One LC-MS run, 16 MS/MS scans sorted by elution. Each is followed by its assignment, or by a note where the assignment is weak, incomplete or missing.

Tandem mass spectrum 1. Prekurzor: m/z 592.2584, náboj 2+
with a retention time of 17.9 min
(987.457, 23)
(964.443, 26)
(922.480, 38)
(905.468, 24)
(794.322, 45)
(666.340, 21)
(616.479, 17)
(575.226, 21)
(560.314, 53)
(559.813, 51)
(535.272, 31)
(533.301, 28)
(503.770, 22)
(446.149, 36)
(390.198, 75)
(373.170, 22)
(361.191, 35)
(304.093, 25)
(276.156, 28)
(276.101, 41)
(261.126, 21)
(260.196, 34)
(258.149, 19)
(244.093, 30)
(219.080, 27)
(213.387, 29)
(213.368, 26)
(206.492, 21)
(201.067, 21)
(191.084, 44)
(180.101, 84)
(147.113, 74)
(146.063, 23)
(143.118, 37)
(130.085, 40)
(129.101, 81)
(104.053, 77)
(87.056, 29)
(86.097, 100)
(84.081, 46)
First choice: MSGIEQNM(ox)EK via the M+1 peak - 98%
Chemical formula: C46H79N13O19S2 | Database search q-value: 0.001 | Order taken from the database: M1-S2, I4-M8
Labelled peaks: y1 = 147.113; y2 = 276.156; y8 = 964.443; b2 = 219.080; b3 = 276.101; y1-18 = 129.101; y1-17 = 130.085; y2-18 = 258.149; b2-18 = 201.067; a2 = 191.084; imm. K-17 = 84.081; imm. L/I = 86.097; imm. N = 87.056; imm. M = 104.053

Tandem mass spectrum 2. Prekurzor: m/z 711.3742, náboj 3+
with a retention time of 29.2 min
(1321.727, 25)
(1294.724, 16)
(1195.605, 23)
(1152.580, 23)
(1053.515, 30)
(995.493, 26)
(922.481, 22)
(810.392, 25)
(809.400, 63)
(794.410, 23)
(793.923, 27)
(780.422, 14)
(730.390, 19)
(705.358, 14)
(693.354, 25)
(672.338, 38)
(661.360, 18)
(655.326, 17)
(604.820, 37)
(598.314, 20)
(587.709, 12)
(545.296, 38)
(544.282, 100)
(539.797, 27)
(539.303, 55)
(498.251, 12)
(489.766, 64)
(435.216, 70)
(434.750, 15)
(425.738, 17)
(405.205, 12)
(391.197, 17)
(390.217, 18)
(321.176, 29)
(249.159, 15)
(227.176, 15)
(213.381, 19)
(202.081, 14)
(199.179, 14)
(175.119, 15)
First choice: RFIQPHAQVMIHQPSGGAR via the M+2 peak - 99%
Chemical formula: C93H148N32O24S | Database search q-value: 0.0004 | Order taken from the database: R1-H6, P14-A18
Labelled peaks: y1 = 175.119; y6 = 544.282; y7 = 672.338; y8 = 809.400; y8^2 = 405.205; y9 = 922.481; y10 = 1053.515; y11 = 1152.580; b6^2 = 390.217; b7^2 = 425.738; b8^2 = 489.766; b9^2 = 539.303; b10^2 = 604.820; b11 = 1321.727; b11^2 = 661.360; b13^2 = 793.923; y7-17 = 655.326; int(SGG) = 202.081

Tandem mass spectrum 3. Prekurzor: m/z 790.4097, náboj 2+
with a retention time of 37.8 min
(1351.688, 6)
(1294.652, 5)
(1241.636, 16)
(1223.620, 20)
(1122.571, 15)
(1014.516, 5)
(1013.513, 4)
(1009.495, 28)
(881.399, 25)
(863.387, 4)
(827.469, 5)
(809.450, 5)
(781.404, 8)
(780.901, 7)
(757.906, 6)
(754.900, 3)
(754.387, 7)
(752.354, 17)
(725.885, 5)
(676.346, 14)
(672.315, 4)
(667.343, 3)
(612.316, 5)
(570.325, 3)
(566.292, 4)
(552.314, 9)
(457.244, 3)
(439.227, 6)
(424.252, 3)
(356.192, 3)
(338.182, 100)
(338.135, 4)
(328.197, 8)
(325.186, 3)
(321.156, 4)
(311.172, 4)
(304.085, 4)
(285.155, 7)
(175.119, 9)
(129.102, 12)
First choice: AGVGATLKEGELDYR via the M+1 peak - 99%
Chemical formula: C68H111N19O24 | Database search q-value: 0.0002 | Order taken from the database: G10-E11, L12-D13
Labelled peaks: y1 = 175.119; y2 = 338.182; y4 = 566.292; y6 = 752.354; y7 = 881.399; y8 = 1009.495; y9 = 1122.571; y10 = 1223.620; y10^2 = 612.316; y11 = 1294.652; y12 = 1351.688; y12^2 = 676.346; y13^2 = 725.885; y14^2 = 754.387; b4 = 285.155; b5 = 356.192; b6 = 457.244; b7 = 570.325; b9 = 827.469; b11 = 1013.513; b13 = 1241.636; y2-17 = 321.156; y7-18 = 863.387; y12-18^2 = 667.343; b6-18 = 439.227; b7-18 = 552.314; b9-18 = 809.450; a5 = 328.197; prec-18^2 = 780.901; prec-17^2 = 781.404; b11 13C = 1014.516

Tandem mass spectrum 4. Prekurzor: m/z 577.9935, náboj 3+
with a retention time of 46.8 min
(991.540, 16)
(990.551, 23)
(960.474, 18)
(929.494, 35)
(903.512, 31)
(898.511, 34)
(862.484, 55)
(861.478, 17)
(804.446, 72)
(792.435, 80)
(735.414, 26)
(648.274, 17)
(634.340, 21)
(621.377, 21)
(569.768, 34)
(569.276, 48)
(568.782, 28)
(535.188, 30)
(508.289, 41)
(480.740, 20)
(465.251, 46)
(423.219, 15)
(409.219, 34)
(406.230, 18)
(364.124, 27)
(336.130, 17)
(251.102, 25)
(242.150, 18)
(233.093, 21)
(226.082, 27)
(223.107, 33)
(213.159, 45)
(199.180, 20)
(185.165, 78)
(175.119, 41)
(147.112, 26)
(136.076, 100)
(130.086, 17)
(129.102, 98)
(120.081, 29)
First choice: VLIQTYNPYHQILK via the M+2 peak - 35% / VIIQTYNPYHQILK via the M+2 peak - 35%
Labelled peaks under the best match: y1 = 147.112; y7 = 898.511; b2 = 213.159; b13^2 = 792.435; y1-18 = 129.102; y1-17 = 130.086; a2 = 185.165; imm. Y = 136.076

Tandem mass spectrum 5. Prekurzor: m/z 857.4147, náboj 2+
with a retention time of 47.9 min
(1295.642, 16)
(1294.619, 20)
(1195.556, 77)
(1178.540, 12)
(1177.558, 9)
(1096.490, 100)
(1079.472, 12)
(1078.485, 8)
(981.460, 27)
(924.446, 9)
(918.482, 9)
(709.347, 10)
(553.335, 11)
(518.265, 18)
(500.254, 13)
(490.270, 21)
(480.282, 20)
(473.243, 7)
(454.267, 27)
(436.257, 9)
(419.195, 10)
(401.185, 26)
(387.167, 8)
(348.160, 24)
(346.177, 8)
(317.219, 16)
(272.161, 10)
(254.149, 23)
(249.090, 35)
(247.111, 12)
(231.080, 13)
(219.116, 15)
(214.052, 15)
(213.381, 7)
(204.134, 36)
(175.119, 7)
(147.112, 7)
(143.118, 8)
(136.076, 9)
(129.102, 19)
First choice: GLTM(ox)VVN(deam)GNTNDYLGK via the M+1 peak - 90%
Chemical formula: C72H117N19O27S | Order taken from the database: G1-T3, N9-T10, N11-D12
Labelled peaks: y1 = 147.112; y2 = 204.134; y3 = 317.219; y4 = 480.282; y6 = 709.347; y8 = 924.446; y9 = 981.460; y10 = 1096.490; y11 = 1195.556; y12 = 1294.619; b3 = 272.161; b4 = 419.195; b5 = 518.265; y1-18 = 129.102; y10-18 = 1078.485; y10-17 = 1079.472; y11-18 = 1177.558; y11-17 = 1178.540; b3-18 = 254.149; b4-18 = 401.185; b5-64 = 454.267; b5-18 = 500.254; b6-64 = 553.335; a2 = 143.118; a5 = 490.270; int(M(ox)V-28) = 219.116; int(TM(ox)-18) = 231.080; int(M(ox)V) = 247.111; int(TM(ox)) = 249.090; int(M(ox)VV) = 346.177; int(TM(ox)V) = 348.160; imm. Y = 136.076

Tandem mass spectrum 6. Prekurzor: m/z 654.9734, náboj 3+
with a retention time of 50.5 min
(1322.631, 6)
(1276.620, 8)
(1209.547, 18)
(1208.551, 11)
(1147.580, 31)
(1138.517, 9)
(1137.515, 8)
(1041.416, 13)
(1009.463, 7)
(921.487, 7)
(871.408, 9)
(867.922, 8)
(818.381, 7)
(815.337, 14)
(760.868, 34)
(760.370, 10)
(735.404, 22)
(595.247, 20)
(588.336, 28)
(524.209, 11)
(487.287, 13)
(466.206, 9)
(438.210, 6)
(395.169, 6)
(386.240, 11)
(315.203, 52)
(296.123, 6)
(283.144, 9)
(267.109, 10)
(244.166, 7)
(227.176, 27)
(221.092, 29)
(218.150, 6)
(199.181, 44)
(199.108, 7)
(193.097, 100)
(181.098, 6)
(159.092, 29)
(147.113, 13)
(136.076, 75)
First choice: GYADAAHEPEWFTTAPAK via the M+1 peak - 99%
Chemical formula: C90H124N22O28 | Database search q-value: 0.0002 | Order taken from the database: G1-Y2, A3-H7, P9-E10
Labelled peaks: y1 = 147.113; y2 = 218.150; y3 = 315.203; y4 = 386.240; y5 = 487.287; y6 = 588.336; y7 = 735.404; y8 = 921.487; y10 = 1147.580; y11 = 1276.620; y16^2 = 871.408; b2 = 221.092; b8 = 815.337; a2 = 193.097; int(HE) = 267.109; int(DAAH) = 395.169; imm. Y = 136.076; imm. W = 159.092

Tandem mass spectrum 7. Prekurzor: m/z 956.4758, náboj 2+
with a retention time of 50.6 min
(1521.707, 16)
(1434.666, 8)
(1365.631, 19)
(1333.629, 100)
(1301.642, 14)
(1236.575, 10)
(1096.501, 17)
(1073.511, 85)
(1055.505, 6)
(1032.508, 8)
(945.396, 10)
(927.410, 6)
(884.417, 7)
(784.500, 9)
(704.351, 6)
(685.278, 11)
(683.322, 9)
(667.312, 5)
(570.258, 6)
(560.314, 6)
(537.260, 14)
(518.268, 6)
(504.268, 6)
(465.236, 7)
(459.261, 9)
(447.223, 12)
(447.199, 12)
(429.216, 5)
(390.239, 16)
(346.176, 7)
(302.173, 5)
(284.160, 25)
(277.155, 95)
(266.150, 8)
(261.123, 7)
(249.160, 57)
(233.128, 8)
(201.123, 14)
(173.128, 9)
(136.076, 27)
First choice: IYISTPYPGNTAEDIEK via the M+1 peak - 99%
Chemical formula: C86H131N19O30 | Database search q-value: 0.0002 | Order taken from the database: I1-Y2, P8-T11, A12-E13, D14-K17
Labelled peaks: y4 = 504.268; y6 = 704.351; y10 = 1073.511; y10^2 = 537.260; y11 = 1236.575; y12 = 1333.629; y12^2 = 667.312; y13 = 1434.666; y14 = 1521.707; b2 = 277.155; b3 = 390.239; y10-18 = 1055.505; b4-18 = 459.261; b5-18 = 560.314; a2 = 249.160; int(IS-28) = 173.128; int(IS) = 201.123; int(PY-28) = 233.128; int(PY) = 261.123; int(IST-18) = 284.160; int(IST) = 302.173; int(YIST) = 465.236; imm. Y = 136.076

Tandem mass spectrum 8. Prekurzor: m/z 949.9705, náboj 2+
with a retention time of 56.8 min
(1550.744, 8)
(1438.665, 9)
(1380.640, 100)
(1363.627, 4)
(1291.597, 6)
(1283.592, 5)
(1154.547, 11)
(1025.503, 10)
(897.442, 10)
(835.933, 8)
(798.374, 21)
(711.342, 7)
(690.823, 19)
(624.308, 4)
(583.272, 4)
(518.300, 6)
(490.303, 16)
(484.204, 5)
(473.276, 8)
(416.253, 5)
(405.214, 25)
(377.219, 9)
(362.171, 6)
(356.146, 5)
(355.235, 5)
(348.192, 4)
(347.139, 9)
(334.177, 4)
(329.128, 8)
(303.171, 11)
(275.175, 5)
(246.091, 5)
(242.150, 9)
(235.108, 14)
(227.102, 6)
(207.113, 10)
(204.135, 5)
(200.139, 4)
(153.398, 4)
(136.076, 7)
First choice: AYLGLPEEQVSSSFQSR via the M+1 peak - 99%
Chemical formula: C83H128N22O29 | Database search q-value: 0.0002 | Order taken from the database: A1-Y2, S13-R17
Labelled peaks: y5 = 624.308; y6 = 711.342; y7 = 798.374; y8 = 897.442; y9 = 1025.503; y10 = 1154.547; y11 = 1283.592; y12 = 1380.640; y12^2 = 690.823; y14 = 1550.744; b2 = 235.108; b3 = 348.192; b4 = 405.214; b5 = 518.300; a2 = 207.113; a4 = 377.219; a5 = 490.303; int(PE) = 227.102; int(YLG) = 334.177; int(PEE) = 356.146; int(PEEQ) = 484.204; int(PEEQV) = 583.272; imm. Y = 136.076

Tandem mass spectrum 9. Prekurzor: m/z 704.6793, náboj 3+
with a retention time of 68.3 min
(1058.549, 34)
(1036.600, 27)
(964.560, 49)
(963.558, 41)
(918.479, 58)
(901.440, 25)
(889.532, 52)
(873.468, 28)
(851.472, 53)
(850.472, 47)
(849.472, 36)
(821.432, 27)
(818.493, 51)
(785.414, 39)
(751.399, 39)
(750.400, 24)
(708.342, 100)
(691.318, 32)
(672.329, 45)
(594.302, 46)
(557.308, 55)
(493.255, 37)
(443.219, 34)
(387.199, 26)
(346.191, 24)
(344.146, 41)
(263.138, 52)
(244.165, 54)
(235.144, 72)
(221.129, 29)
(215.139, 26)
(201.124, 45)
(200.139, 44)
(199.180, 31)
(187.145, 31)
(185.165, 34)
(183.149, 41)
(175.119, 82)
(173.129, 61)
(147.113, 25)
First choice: VYLGEGELTDDPLNTFGNR via the M+2 peak - 90%
Chemical formula: C92H140N24O33 | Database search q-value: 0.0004 | Order taken from the database: V1-Y2, L3-D11, F16-N18
Labelled peaks: y1 = 175.119; y4 = 493.255; y5 = 594.302; y6 = 708.342; y7 = 821.432; y8 = 918.479; b2 = 263.138; y6-17 = 691.318; a2 = 235.144

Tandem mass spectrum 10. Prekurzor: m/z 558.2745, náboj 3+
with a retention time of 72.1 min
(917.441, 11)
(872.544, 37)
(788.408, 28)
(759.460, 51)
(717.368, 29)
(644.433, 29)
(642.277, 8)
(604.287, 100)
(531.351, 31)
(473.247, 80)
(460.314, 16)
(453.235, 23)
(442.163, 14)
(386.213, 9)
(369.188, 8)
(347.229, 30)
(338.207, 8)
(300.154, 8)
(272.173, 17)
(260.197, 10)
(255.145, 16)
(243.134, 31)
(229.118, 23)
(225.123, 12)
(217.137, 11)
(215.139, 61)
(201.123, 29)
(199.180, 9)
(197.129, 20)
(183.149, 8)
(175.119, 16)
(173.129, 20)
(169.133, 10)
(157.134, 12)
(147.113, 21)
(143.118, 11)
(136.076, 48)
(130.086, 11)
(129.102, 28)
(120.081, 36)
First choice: VTYYDLEALMSNPR via the M+1 peak - 99%
Chemical formula: C74H114N18O24S | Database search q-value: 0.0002 | Order taken from the database: V1-T2, Y3-D5, L6-E7
Labelled peaks: y1 = 175.119; y2 = 272.173; y3 = 386.213; y4 = 473.247; y5 = 604.287; y6 = 717.368; y7 = 788.408; b2 = 201.123; b5 = 642.277; y2-17 = 255.145; y3-17 = 369.188; a2 = 173.129; int(LE-28) = 215.139; int(LE-18) = 225.123; int(DL) = 229.118; int(LE) = 243.134; int(YYD) = 442.163; imm. Y = 136.076

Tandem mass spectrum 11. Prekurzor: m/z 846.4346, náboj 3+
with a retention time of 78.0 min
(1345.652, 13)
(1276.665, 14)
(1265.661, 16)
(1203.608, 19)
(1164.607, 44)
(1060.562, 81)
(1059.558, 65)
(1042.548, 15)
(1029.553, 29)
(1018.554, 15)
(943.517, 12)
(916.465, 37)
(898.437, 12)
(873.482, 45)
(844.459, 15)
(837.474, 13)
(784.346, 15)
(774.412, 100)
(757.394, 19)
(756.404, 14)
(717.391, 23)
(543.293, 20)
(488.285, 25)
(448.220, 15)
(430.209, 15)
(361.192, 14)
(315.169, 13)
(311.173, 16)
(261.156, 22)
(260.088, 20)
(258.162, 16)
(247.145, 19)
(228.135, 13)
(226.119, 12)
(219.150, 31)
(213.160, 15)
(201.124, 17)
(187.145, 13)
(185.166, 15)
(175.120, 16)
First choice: FVNSIIQDTENTIWVGTQGGLNK via the M+3 peak - 50% / FVNSIIQDTEN(deam)TIWVGTQGGLNK via the M+2 peak - 30% / FVNSIIQ(deam)DTENTIWVGTQGGLNK via the M+2 peak - 10%
Labelled peaks under the best match: y2 = 261.156; y5 = 488.285; y7 = 717.391; y8 = 774.412; y9 = 873.482; y10 = 1059.558; b2 = 247.145; b3 = 361.192; b4 = 448.220; y8-18 = 756.404; b4-18 = 430.209; b5-18 = 543.293; a2 = 219.150; int(SI) = 201.124; int(LN) = 228.135; int(NSI) = 315.169; y10 13C = 1060.562

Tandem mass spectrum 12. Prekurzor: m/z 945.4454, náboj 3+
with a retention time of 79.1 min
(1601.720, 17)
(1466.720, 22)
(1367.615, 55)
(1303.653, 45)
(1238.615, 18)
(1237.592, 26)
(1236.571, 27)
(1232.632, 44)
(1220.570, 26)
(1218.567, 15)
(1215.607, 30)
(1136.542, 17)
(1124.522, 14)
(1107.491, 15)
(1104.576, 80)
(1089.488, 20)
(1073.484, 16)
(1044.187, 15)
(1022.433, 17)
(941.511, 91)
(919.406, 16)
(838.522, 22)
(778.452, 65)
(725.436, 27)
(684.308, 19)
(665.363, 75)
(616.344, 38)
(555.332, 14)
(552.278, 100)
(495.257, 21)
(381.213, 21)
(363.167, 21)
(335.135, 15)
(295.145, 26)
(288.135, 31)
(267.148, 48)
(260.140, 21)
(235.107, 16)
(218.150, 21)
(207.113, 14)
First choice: FFMDAGHLSTLM(ox)YAQYYLLGNYAK via the M+1 peak - 95% / FFM(ox)DAGHLSTLMYAQYYLLGNYAK via the M+1 peak - 5%
Chemical formula: C133H189N29O36S2 | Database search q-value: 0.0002 | Order taken from the database: M3-L8, S9-T10, A23-K24
Labelled peaks under the best match: y2 = 218.150; y3 = 381.213; y4 = 495.257; y5 = 552.278; y6 = 665.363; y7 = 778.452; y8 = 941.511; y9 = 1104.576; y10 = 1232.632; y11 = 1303.653; y12 = 1466.720; b2 = 295.145; b8 = 919.406; b10 = 1107.491; b11 = 1220.570; b12 = 1367.615; b12^2 = 684.308; b14 = 1601.720; y10-17 = 1215.607; b10-18 = 1089.488; b21-17^2 = 1218.567; a2 = 267.148; int(YA-28) = 207.113; int(YA) = 235.107; int(GNY) = 335.135; int(YAQ) = 363.167

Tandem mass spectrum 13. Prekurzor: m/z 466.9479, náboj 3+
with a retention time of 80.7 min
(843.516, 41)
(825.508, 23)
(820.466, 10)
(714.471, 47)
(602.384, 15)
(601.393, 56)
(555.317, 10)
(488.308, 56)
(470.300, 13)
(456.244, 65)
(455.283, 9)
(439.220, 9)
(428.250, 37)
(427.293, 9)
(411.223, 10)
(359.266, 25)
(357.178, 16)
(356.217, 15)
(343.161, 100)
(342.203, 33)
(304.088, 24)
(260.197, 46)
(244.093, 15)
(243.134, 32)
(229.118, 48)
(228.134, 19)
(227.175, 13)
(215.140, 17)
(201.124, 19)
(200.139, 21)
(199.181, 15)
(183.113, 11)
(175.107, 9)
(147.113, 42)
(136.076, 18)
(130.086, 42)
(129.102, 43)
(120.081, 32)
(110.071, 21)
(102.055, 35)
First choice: VENLVELLEVLK via the M+1 peak - 99%
Chemical formula: C64H112N14O20 | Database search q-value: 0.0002 | Order taken from the database: V1-E2
Labelled peaks: y1 = 147.113; y2 = 260.197; y3 = 359.266; y4 = 488.308; y5 = 601.393; y6 = 714.471; y7 = 843.516; b2 = 229.118; b3 = 343.161; b4 = 456.244; b5 = 555.317; y1-18 = 129.102; y1-17 = 130.086; y4-18 = 470.300; y7-18 = 825.508; b4-17 = 439.220; a2 = 201.124; a4 = 428.250; int(LL-28) = 199.181; int(NL-28) = 200.139; int(EL-28) = 215.140; int(LL) = 227.175; int(NL) = 228.134; int(EL) = 243.134; int(EN) = 244.093; int(LVE) = 342.203; int(ELL) = 356.217; int(ENL) = 357.178; int(LVEL) = 455.283; imm. E = 102.055

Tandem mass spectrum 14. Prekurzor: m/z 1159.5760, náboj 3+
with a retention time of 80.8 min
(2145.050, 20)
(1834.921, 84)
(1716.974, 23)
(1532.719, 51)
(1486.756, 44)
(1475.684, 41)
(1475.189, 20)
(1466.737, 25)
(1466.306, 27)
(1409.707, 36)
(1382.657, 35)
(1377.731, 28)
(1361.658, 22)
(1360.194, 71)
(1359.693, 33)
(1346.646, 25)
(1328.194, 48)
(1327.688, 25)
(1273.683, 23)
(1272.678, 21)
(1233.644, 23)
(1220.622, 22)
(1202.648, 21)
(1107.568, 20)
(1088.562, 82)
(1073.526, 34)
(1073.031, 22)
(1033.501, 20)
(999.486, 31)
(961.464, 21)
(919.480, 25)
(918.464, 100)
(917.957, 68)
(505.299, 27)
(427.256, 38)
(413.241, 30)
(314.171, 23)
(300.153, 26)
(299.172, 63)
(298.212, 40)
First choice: ILAEVDAADFDAVFYPGGHGPLWDLANDATSVK via the M+2 peak - 90%
Chemical formula: C159H232N38O50 | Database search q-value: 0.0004 | Order taken from the database: I1-A3, D6-A8, D9-V13, P16-H19, G20-W23, D24-D28, A29-K33
Labelled peaks: y5 = 505.299; y10 = 1033.501; y14 = 1486.756; y18 = 1834.921; y18^2 = 917.957; y19^2 = 999.486; y20 = 2145.050; y20^2 = 1073.031; y25^2 = 1346.646; y28^2 = 1475.189; b3 = 298.212; b4 = 427.256; int(LAN) = 299.172; int(LAE) = 314.171; int(LAEV) = 413.241; y18^2 13C = 918.464; y20^2 13C = 1073.526; y28^2 13C = 1475.684

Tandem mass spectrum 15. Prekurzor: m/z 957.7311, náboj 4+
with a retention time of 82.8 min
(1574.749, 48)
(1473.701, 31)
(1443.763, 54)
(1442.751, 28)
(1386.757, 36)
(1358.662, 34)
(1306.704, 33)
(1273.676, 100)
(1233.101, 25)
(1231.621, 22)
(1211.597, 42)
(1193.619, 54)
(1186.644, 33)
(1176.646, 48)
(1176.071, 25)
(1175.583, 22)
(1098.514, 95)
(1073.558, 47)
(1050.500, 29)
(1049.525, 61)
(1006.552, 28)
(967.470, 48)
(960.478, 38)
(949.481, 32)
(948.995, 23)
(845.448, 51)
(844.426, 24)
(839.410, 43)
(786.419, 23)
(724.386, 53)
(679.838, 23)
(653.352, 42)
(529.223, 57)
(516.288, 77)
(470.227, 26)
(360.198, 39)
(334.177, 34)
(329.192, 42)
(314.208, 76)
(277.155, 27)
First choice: SILYGFPIVEDKN(deam)GTYIIDITDFLMQDAHGVANR via the M+1 peak - 90%
Chemical formula: C173H264N42O54S | Order taken from the database: S1-L3, Y4-F6, P7-K12, G14-D19, G30-V31, A32-R34
Labelled peaks: y3 = 360.198; y5 = 516.288; y6 = 653.352; y7 = 724.386; y8 = 839.410; y9 = 967.470; y10 = 1098.514; y11 = 1211.597; y12 = 1358.662; y12^2 = 679.838; y13 = 1473.701; y14 = 1574.749; y15^2 = 844.426; y21^2 = 1175.583; y22^2 = 1233.101; y28^3 = 1049.525; b3 = 314.208; y17-18^2 = 949.481; int(LY) = 277.155; int(LYG) = 334.177

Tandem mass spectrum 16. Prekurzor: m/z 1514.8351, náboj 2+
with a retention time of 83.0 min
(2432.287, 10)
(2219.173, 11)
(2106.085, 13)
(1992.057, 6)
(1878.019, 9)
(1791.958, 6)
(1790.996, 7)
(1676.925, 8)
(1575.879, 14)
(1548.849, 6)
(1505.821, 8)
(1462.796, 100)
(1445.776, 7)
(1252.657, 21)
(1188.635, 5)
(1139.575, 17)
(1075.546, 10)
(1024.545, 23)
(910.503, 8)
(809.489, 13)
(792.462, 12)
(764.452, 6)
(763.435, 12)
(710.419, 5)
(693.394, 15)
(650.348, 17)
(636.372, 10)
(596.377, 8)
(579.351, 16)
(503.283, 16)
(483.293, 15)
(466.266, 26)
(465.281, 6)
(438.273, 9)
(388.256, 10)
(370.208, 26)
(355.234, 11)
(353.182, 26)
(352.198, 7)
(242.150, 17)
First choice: QLQILGGVINNSNTLPILDNFLFDLQK via the M+1 peak - 99%
Chemical formula: C138H223N35O41 | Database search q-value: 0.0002 | Order taken from the database: Q1-L2, N11-N13, P16-I17, L25-K27
Labelled peaks: y3 = 388.256; y4 = 503.283; y5 = 650.348; y6 = 763.435; y7 = 910.503; y8 = 1024.545; y9 = 1139.575; y10 = 1252.657; y12 = 1462.796; y13 = 1575.879; y14 = 1676.925; y17 = 1992.057; y18 = 2106.085; y19 = 2219.173; y22 = 2432.287; b2 = 242.150; b3 = 370.208; b4 = 483.293; b5 = 596.377; b7 = 710.419; b8 = 809.489; y12-17 = 1445.776; b3-18 = 352.198; b3-17 = 353.182; b4-18 = 465.281; b4-17 = 466.266; b5-17 = 579.351; b6-17 = 636.372; b7-17 = 693.394; b8-17 = 792.462; b15-17 = 1548.849; prec-17^2 = 1505.821; int(LQI) = 355.234

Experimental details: The sample was sourced from Maribacter sp. MAR_2009_72. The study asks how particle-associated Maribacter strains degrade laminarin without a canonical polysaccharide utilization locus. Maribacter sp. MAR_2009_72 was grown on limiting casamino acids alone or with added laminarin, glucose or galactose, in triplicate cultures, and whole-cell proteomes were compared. The sample: strain: MAR_2009_72 (DSM 29384); material: cells; medium: HaHa_100V with 0.3 g/L casamino acids; treatment: galactose; dose: 2 g/L; time: harvest at OD600 0.25. The protease used was trypsin. Fragment spectra were generated by HCD and measured on Q Exactive HF.